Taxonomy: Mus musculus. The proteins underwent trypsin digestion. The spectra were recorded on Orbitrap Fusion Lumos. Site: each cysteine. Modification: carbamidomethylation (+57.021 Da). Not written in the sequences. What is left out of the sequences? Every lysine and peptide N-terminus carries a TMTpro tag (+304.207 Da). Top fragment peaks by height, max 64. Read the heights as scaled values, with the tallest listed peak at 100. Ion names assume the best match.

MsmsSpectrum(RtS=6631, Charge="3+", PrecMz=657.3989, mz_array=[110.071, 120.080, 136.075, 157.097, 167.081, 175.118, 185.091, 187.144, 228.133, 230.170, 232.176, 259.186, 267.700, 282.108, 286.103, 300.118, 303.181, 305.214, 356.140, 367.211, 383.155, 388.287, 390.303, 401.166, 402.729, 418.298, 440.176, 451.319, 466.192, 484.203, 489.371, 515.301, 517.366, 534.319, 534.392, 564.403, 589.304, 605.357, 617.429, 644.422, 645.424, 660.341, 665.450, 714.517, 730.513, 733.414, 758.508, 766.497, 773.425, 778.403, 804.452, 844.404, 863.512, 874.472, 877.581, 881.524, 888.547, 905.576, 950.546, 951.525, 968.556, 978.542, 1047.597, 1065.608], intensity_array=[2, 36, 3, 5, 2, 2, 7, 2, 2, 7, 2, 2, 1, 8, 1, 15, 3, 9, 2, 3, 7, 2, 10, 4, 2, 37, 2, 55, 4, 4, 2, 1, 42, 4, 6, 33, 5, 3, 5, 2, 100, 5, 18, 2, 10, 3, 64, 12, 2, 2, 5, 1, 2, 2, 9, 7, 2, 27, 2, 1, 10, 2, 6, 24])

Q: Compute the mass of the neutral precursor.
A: 1969.175 Da [(m/z − 1.00728) × 3].

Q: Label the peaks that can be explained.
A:
m/z 120.080: imm(F)
m/z 157.097: int. PS-CO
m/z 167.081: int. PS-H2O
m/z 185.091: int. PS
m/z 228.133: int. VQ
m/z 282.108: int. PSD-H2O
m/z 300.118: int. PSD
m/z 305.214: intact tag
m/z 390.303: a1
m/z 401.166: int. PSDT
m/z 418.298: b1
m/z 451.319: y1
m/z 489.371: a2
m/z 517.366: b2
m/z 564.403: y2
m/z 617.429: a3
m/z 645.424: b3
m/z 665.450: y3
m/z 730.513: a4
m/z 758.508: b4
m/z 766.497: y4
m/z 863.512: y5-H2O
m/z 877.581: a5
m/z 881.524: y5
m/z 888.547: b5-NH3
m/z 905.576: b5
m/z 950.546: y6-H2O
m/z 951.525: y6-NH3
m/z 968.556: y6
m/z 1047.597: y7-H2O
m/z 1065.608: y7

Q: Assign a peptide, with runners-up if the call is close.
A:
1. LVQLFPSDTTLK (very high)

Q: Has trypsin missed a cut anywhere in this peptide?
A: No.

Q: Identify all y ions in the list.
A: y1, y2, y3, y4, y5, y6 and y7.

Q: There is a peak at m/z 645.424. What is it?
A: The peak at m/z 645.424 is b3: the first 3 residues (LVQ), charge 1+.

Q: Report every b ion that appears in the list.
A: b1, b2, b3, b4 and b5.